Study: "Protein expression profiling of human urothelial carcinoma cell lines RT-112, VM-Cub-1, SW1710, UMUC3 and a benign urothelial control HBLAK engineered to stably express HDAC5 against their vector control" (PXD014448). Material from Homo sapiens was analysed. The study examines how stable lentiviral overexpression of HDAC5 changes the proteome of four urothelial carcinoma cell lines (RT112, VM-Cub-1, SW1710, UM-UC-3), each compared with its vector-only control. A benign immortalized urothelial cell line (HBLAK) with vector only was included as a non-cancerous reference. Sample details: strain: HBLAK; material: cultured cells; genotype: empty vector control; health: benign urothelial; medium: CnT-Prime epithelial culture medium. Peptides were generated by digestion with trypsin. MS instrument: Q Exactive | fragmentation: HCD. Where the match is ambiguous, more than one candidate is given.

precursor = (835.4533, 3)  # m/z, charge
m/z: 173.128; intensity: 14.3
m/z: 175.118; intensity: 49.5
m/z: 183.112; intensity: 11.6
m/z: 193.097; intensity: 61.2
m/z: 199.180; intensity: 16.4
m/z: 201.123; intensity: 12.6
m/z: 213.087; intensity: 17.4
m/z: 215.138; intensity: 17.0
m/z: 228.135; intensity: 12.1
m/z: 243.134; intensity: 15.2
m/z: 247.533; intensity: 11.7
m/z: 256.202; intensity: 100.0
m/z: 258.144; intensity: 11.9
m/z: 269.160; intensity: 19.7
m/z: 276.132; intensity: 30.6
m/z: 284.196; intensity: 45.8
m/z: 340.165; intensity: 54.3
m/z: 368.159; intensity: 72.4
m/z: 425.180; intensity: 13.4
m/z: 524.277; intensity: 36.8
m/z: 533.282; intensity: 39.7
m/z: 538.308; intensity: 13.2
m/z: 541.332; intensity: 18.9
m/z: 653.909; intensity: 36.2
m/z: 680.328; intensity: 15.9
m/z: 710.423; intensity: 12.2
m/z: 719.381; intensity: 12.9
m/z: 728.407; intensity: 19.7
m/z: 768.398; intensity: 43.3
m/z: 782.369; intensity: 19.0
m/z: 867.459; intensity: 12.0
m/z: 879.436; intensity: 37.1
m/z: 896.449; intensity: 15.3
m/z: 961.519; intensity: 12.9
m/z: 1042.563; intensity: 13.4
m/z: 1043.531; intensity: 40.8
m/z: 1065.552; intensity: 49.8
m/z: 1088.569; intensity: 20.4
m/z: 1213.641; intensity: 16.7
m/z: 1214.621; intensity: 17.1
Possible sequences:
1. (cam)-LIKEPAPDSGLLGLFQGQNSLLH	35%
2. something unlisted	65%
Precursor neutral mass: 2503.338 Da
Assignments: {"y2": 269.160, "y7": 768.398, "y8": 896.449, "y9": 1043.531, "y11": 1213.641, "b2": 284.196, "b4": 541.332, "b10": 1065.552, "b10^2": 533.282, "b18^2": 961.519, "y8-NH3": 879.436, "b10-H2O^2": 524.277, "a2": 256.202, "internal SL-CO": 173.128, "internal SL-H2O": 183.112, "internal SL": 201.123, "internal PD": 213.087, "internal KE": 258.144, "internal FQ": 276.132}